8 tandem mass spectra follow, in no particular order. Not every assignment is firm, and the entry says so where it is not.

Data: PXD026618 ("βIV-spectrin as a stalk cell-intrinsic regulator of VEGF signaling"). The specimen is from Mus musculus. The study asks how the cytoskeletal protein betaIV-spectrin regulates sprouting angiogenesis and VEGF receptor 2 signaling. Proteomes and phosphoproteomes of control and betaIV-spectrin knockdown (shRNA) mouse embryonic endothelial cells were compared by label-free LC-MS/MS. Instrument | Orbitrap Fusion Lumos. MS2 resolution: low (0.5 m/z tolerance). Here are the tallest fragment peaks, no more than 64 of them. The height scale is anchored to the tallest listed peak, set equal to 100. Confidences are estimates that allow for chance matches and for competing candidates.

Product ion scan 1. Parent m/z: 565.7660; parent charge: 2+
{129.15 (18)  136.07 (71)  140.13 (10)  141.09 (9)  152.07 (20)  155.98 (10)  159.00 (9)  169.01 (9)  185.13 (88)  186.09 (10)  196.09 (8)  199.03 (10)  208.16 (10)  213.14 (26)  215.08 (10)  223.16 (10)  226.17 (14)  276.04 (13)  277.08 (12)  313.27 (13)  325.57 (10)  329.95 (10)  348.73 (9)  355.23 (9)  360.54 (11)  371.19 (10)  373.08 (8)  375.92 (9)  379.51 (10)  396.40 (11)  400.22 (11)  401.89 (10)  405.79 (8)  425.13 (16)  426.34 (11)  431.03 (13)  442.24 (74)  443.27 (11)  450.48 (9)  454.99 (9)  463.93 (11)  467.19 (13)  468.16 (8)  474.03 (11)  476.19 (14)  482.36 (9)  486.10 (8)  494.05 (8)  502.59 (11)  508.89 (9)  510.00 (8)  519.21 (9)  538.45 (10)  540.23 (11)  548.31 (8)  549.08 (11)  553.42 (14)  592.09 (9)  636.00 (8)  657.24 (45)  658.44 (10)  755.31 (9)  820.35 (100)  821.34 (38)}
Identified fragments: 276.04 -> y(2) +TR, 540.23 -> y(4) +PS(ph), 755.31 -> y(6) +SQ, 213.14 -> b(2) +VI, 425.13 -> y(3)-H2O, 442.24 -> y(4)-H3PO4, 657.24 -> y(6)-H3PO4, 820.35 -> y(7)-H3PO4, 185.13 -> a(2), 136.07 -> imm. Y, 658.44 -> y(6)-H3PO4 M+1, 821.34 -> y(7)-H3PO4 M+1
Interpretation: VIYSQPS(ph)TR - 90%; VIYSQPST(ph)R - 5%
Localization is not certain.

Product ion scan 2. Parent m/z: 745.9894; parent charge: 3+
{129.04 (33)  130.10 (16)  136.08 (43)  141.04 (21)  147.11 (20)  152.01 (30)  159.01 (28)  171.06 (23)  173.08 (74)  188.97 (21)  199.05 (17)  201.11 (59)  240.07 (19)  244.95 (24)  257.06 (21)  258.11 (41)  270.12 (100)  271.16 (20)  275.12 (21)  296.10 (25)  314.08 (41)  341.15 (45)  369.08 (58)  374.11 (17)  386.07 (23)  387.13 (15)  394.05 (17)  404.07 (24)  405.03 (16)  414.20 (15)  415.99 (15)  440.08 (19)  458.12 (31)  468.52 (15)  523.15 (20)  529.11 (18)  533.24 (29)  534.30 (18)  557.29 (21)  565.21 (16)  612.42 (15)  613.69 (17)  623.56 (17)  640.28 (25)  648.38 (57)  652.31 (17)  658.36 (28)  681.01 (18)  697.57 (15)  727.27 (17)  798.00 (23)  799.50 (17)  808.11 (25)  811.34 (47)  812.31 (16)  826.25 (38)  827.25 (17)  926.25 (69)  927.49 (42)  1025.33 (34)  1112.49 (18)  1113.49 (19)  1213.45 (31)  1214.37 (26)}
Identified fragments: 147.11 -> y(1) +K, 275.12 -> y(2) +Q, 404.07 -> y(3) +E, 533.24 -> y(4) +E, 648.38 -> y(5) +D, 811.34 -> y(6) +Y, 926.25 -> y(7) +D, 1025.33 -> y(8) +V, 1112.49 -> y(9) +S, 1213.45 -> y(10) +T, 826.25 -> y(14)^2+, 201.11 -> b(2) +SL, 129.04 -> y(1)-H2O, 257.06 -> y(2)-H2O, 270.12 -> b(3)-H2O, 1113.49 -> b(12)-H3PO4, 173.08 -> a(2), 557.29 -> b(12)-H3PO4^2+ or a(6), 136.08 -> imm. Y, 812.31 -> y(6) M+1, 1214.37 -> y(10) M+1
Interpretation: SLSVPTDS(ph)GVTSVDYDEEQK - 40%; SLS(ph)VPTDSGVTSVDYDEEQK - 25%; SLSVPT(ph)DSGVTSVDYDEEQK - 20%; SLSVPTDSGVT(ph)SVDYDEEQK - 10%
Localization is not certain.

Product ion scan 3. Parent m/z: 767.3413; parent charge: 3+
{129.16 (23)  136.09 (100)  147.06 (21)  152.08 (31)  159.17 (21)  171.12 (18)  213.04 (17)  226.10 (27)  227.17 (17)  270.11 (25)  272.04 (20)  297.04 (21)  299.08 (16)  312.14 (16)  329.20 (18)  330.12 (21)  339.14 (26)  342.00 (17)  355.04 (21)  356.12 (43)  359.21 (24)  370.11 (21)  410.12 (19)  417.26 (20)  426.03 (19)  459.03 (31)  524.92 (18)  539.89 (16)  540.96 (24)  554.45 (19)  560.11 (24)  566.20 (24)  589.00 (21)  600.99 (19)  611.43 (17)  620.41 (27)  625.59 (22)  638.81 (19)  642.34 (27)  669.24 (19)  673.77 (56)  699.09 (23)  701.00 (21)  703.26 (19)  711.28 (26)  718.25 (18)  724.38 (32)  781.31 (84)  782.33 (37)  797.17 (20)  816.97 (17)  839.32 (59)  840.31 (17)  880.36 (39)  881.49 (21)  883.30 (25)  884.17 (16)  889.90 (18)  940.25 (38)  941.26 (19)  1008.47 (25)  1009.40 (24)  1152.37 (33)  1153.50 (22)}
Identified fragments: 147.06 -> y(1) +K, 152.08 -> y(2)^2+ +R, 417.26 -> y(4) +GG, 642.34 -> y(6) +PQ, 880.36 -> y(8) +AS(ph), 159.17 -> b(2) +SA, 797.17 -> b(7), 129.16 -> y(1)-H2O, 356.12 -> y(7)-H3PO4^2+, 839.32 -> y(9)-H3PO4, 611.43 -> y(13)-H3PO4^2+, 299.08 -> b(4)-H3PO4, 883.30 -> b(9)-H3PO4, 781.31 -> b(16)-H3PO4^2+, 711.28 -> y(7)-H3PO4 or b(14)^2+, 840.31 -> y(9)-H3PO4 M+1, 881.49 -> y(8) M+1, 884.17 -> b(9)-H3PO4 M+1
Interpretation: SAAS(ph)REDLAGPDIGAS(ph)PQGGRK - 75%; S(ph)AASREDLAGPDIGAS(ph)PQGGRK - 20%
Localization is not certain.

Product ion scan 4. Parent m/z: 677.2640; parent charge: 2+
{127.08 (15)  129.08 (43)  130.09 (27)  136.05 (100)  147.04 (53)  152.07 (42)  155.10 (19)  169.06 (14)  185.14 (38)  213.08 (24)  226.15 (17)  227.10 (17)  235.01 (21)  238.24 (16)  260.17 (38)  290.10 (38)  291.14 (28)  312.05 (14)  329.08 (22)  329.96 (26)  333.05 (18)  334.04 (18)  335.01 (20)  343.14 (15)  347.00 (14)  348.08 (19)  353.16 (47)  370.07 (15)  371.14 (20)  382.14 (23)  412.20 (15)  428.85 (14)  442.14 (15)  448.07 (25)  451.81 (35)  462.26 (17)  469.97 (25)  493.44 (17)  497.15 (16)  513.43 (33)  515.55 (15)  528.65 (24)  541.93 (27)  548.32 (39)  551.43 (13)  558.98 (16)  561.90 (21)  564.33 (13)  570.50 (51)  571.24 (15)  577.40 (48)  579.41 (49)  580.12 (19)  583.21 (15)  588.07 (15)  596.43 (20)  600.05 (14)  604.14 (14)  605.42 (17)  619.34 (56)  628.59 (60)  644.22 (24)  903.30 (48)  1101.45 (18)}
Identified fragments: 147.04 -> y(1) +K, 260.17 -> y(2) +I, 462.26 -> y(4) +SD, 577.40 -> y(5) +D, 903.30 -> y(8) +PND, 213.08 -> b(2) +DP, 548.32 -> b(5) +GT(ph)P, 129.08 -> y(1)-H2O, 353.16 -> b(4)-H3PO4, 564.33 -> b(6)-H3PO4, 644.22 -> b(6)-H2O, 185.14 -> a(2), 571.24 -> y(10)^2+ or y(11)-H3PO4^2+, 628.59 -> precursor-H3PO4^2+
Interpretation: DPGT(ph)PNDDSDIK - 99%

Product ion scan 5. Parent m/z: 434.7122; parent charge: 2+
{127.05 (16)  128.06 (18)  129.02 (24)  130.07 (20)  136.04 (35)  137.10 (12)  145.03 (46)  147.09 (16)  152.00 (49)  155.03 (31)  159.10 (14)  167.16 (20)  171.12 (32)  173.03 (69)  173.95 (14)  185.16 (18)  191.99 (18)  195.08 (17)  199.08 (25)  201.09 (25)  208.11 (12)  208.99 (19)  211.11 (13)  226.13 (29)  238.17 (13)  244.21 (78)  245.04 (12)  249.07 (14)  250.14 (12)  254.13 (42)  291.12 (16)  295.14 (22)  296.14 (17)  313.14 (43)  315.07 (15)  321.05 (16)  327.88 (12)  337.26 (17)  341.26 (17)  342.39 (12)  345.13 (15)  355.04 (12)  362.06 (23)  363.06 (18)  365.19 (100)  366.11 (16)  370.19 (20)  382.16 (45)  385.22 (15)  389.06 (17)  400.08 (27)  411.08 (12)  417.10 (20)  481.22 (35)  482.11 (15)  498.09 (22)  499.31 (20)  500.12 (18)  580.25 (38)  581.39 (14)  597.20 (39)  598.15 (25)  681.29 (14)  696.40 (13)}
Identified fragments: 147.09 -> y(1) +K, 411.08 -> y(3) +S(ph)P, 498.09 -> y(4) +S, 597.20 -> y(5) +V, 696.40 -> y(6) +V, 173.03 -> b(2) +AT, 129.02 -> y(1)-H2O, 226.13 -> y(2)-H2O, 313.14 -> y(3)-H3PO4, 400.08 -> y(4)-H3PO4, 155.03 -> b(2)-H2O, 254.13 -> b(3)-H2O, 145.03 -> a(2), 244.21 -> y(2) or a(3)
Interpretation: ATVVSS(ph)PK - 90%; ATVVS(ph)SPK - 10%
Localization is not certain.

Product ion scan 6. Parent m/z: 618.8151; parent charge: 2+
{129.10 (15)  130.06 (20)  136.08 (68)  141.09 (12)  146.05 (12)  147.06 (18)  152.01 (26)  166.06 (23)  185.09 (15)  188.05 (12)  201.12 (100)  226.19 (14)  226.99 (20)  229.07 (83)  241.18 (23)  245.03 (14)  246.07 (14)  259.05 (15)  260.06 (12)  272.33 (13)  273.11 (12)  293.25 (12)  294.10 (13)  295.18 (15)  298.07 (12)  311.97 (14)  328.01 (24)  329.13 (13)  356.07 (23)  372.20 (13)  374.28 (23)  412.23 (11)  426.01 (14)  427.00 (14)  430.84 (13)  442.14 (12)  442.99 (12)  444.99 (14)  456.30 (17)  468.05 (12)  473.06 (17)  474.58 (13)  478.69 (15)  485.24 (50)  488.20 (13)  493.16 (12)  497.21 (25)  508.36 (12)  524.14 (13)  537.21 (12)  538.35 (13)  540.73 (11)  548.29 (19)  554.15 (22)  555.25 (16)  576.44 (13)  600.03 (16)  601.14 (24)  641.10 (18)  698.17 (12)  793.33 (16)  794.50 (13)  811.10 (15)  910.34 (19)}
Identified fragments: 147.06 -> y(1) +K, 485.24 -> y(4) +PQL, 229.07 -> b(2) +DL, 328.01 -> b(3) +V, 129.10 -> y(1)-H2O, 130.06 -> y(1)-NH3, 554.15 -> y(5)-H3PO4, 201.12 -> a(2)
Interpretation: DLVLGSS(ph)PQLK - 75%; DLVLGS(ph)SPQLK - 25%
Localization is not certain.

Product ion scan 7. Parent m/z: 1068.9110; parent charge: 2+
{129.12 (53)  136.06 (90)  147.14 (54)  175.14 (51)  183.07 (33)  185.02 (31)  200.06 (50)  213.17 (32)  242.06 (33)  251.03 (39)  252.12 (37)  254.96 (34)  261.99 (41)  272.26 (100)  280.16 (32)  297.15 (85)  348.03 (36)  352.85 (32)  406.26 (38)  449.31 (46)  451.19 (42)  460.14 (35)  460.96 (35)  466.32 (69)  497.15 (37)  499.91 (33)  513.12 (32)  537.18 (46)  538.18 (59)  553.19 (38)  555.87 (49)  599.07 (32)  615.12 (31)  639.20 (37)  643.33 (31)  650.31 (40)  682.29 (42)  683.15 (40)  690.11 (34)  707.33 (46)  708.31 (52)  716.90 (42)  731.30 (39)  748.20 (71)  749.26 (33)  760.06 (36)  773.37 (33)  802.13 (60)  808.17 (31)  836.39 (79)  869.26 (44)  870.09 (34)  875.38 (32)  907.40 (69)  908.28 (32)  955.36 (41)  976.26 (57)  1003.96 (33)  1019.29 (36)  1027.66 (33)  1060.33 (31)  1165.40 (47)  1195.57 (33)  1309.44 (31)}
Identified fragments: 175.14 -> y(1) +R, 272.26 -> y(2) +P, 466.32 -> y(4) +GH, 537.18 -> y(5) +A, 650.31 -> y(6) +L, 707.33 -> y(7) +G, 836.39 -> y(8) +E, 907.40 -> y(9) +A, 1165.40 -> y(11) +EE, 731.30 -> y(13)^2+ +S(ph)E, 297.15 -> b(3)-H3PO4, 200.06 -> a(2), 1019.29 -> precursor-H3PO4^2+, 908.28 -> y(9) M+1
Interpretation: NIS(ph)LS(ph)S(ph)EEEAEGLAGHPR as its M+1 isotope - 99%

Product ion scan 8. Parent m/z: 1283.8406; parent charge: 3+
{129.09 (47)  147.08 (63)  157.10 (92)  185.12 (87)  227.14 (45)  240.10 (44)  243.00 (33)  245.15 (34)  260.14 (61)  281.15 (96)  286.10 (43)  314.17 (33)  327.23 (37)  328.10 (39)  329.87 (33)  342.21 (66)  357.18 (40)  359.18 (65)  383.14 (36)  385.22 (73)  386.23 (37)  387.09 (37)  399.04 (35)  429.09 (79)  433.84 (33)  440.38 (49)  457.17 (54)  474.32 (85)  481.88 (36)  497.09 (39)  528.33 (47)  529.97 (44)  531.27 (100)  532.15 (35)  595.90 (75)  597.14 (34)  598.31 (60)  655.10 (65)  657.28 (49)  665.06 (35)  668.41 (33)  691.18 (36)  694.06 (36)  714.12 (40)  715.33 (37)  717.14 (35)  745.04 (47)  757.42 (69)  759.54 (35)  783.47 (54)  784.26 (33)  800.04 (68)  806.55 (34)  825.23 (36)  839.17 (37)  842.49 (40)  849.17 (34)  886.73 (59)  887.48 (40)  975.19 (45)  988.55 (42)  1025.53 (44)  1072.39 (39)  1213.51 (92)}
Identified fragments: -
Interpretation: no confident match